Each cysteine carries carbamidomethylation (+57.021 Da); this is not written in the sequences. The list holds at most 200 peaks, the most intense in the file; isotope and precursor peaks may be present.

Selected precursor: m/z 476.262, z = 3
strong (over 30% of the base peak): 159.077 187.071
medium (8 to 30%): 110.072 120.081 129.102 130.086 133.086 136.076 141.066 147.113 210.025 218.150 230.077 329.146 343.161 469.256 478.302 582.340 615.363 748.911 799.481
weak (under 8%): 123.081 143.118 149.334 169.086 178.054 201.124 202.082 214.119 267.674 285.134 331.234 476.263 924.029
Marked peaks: y1+ = 147.113; y2+ = 218.150; y3+ = 331.234; y4+ = 478.302; y5+ = 615.363; y7+ = 799.481; b2+ = 187.071; y1-H2O+ = 129.102; y1-NH3+ = 130.086; y2-NH3+ = 201.124; a2+ = 159.077; p+++ = 476.263; internal ND-CO = 202.082; internal VN = 214.119; internal ND = 230.077; internal HF = 285.134; internal VND = 329.146; internal NDL = 343.161; internal ALHF = 469.256; Imm-H = 110.072; Imm-F = 120.081
Best candidate: DAVNDLALHFLAK, 0.99
Mods: none | Theoretical neutral mass: 1425.7616 Da | Backbone bonds with an ion: 7 of 12 | Neutral mass: 1425.764 Da

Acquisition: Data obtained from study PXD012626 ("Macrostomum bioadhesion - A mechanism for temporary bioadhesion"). Species sampled: Macrostomum lignano. Proteins were subjected to digestion with trypsin. Run on Q Exactive, fragmented with HCD.